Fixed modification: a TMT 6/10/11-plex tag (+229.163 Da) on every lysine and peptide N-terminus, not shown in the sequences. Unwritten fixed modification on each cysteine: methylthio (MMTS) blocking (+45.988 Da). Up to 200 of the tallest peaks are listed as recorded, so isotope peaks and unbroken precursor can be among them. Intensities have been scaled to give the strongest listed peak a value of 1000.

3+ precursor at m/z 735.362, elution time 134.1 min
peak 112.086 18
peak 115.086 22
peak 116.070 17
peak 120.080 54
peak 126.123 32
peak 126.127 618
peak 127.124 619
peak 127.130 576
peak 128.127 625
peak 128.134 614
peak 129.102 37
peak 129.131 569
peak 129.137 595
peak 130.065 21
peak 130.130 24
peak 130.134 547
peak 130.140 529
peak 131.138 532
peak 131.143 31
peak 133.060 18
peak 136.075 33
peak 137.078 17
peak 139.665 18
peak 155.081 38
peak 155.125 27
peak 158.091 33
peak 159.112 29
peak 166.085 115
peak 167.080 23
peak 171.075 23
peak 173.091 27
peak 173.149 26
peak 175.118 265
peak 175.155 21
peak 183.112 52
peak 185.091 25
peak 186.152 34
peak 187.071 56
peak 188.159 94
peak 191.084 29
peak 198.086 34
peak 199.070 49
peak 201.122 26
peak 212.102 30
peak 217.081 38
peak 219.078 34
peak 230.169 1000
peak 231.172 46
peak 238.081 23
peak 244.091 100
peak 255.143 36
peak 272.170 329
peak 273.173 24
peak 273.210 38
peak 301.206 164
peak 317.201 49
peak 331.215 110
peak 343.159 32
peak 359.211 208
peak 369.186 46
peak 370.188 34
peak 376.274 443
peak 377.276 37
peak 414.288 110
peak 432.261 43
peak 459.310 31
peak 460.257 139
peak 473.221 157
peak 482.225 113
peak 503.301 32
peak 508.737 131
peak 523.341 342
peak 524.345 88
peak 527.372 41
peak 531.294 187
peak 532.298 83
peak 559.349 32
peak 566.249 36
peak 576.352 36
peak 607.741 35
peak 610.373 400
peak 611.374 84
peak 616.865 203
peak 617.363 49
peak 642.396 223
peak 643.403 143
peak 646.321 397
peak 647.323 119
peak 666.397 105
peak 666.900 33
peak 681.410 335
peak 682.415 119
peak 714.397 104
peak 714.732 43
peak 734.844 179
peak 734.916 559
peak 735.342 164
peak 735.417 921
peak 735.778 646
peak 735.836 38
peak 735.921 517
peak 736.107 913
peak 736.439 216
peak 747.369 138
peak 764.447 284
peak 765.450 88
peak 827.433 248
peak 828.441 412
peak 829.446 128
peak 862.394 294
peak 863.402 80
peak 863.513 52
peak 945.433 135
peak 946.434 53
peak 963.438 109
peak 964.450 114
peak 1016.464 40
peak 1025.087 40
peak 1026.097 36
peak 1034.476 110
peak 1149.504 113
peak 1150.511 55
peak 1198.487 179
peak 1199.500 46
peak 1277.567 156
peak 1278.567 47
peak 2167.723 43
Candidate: ETADTDTADQVM[+15.9949]ASFK, probability 99%
Modified residues: oxidation on M12
Elemental formula: C87[13C]8H152N20[15N]2O35S
Calculated monoisotopic mass: 2203.0720 Da
Matched intensity: 61%
Bond coverage: 15 of 15
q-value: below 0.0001
Order taken from the database: none
Fragment matches: 376.274 (y1), 523.341 (y2), 610.373 (y3), 681.410 (y4), 828.441 (y5), 359.211 (b1), 460.257 (b2), 531.294 (b3), 646.321 (b4), 747.369 (b5), 862.394 (b6), 963.438 (b7), 1034.476 (b8), 1149.504 (b9), 1277.567 (b10), 764.447 (y5-CH4SO), 863.513 (y6-CH4SO), 945.433 (b7-H2O), 1016.464 (b8-H2O), 331.215 (a1), 432.261 (a2), 503.301 (a3), 155.081 (int TA-H2O), 173.091 (int TA), 187.071 (int AD), 191.084 (int M[+15.9949]A-CO), 199.070 (int DT-H2O), 217.081 (int DT), 219.078 (int M[+15.9949]A), 244.091 (int DQ), 343.159 (int DQV), 120.080 (imm. F), 230.169 (tag ion), 126.123 (tag reporter), 126.127 (tag reporter), 127.124 (tag reporter), 127.130 (tag reporter), 128.127 (tag reporter), 128.134 (tag reporter), 129.131 (tag reporter), 129.137 (tag reporter), 130.130 (tag reporter), 130.134 (tag reporter), 130.140 (tag reporter), 131.138 (tag reporter), 131.143 (tag reporter), 231.172 (tag ion+i), 377.276 (y1+i), 524.345 (y2+i), 532.298 (b3+i), 611.374 (y3+i), 647.323 (b4+i), 682.415 (y4+i), 765.450 (y5-CH4SO+i), 829.446 (y5+i), 863.402 (b6+i), 946.434 (b7-H2O+i), 964.450 (b7+i), 1150.511 (b9+i), 1278.567 (b10+i)

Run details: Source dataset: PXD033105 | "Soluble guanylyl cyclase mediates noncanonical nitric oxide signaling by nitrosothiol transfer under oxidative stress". Organisms in this study: Mus musculus and Rattus norvegicus. Proteins were digested with trypsin. Data acquired on Q Exactive HF.